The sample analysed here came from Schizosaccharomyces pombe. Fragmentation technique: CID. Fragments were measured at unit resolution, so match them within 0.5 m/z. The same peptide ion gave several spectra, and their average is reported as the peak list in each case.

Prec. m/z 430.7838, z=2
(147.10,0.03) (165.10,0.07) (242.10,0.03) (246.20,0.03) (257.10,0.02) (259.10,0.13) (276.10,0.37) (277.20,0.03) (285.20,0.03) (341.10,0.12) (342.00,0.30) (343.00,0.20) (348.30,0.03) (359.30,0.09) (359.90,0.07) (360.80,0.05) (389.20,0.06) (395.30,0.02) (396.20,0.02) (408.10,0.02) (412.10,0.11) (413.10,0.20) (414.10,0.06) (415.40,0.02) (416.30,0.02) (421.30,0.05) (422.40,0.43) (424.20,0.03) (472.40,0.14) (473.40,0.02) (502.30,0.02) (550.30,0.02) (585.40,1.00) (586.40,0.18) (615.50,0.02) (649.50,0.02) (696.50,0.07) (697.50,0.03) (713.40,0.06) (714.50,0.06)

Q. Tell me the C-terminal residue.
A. K, that is, lysine.

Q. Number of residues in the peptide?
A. 7 amino acid residues.

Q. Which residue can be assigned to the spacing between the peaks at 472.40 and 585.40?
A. The interval measures 113.00 and matches leucine or isoleucine (L/I), residue mass 113.08.

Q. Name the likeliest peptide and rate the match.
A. FQIILVK
Confidence: secure

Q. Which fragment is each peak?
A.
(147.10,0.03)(y1) (165.10,0.07)(?) (242.10,0.03)(?) (246.20,0.03)(y2) (257.10,0.02)(?) (259.10,0.13)(b2-NH3) (276.10,0.37)(b2) (277.20,0.03)(?) (285.20,0.03)(?) (341.10,0.12)(?) (342.00,0.30)(?) (343.00,0.20)(?) (348.30,0.03)(?) (359.30,0.09)(y3) (359.90,0.07)(?) (360.80,0.05)(?) (389.20,0.06)(b3) (395.30,0.02)(?) (396.20,0.02)(?) (408.10,0.02)(?) (412.10,0.11)(?) (413.10,0.20)(?) (414.10,0.06)(?) (415.40,0.02)(?) (416.30,0.02)(?) (421.30,0.05)(?) (422.40,0.43)(?) (424.20,0.03)(?) (472.40,0.14)(y4) (473.40,0.02)(y4 M+1) (502.30,0.02)(b4) (550.30,0.02)(?) (585.40,1.00)(y5) (586.40,0.18)(y5 M+1) (615.50,0.02)(b5) (649.50,0.02)(?) (696.50,0.07)(?) (697.50,0.03)(?) (713.40,0.06)(y6) (714.50,0.06)(b6)

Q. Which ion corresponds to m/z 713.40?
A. Identity of m/z 713.40: y6 - the last 6 residues (QIILVK), charge 1+.

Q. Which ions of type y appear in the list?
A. y1, y2, y3, y4, y5 and y6.

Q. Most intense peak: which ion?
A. The peak at m/z 585.40 is y5: the last 5 residues (IILVK), charge 1+.